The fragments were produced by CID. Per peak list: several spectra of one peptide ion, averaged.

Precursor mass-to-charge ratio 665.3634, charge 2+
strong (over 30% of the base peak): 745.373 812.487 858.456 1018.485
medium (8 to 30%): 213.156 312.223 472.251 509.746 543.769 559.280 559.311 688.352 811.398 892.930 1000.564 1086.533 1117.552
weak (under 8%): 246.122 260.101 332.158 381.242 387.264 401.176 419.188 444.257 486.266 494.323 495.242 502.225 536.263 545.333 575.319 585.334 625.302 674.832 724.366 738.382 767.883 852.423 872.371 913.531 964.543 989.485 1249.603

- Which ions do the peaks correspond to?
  {"y3": 387.264, "y5": 559.311, "y6": 688.352, "y7": 745.373, "y8": 858.456, "y9": 1018.485, "y9 2+": 509.746, "y10": 1117.552, "y10 2+": 559.280, "b2": 213.156, "b3": 312.223, "b4": 472.251, "b5": 585.334, "a4": 444.257, "int. VC(+57.02)": 260.101, "int. LVC(+57.02)I": 486.266}

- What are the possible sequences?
  VLVC(+57.02)IGEGDVLR
Certainty: confident

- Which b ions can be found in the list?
  b2, b3, b4 and b5.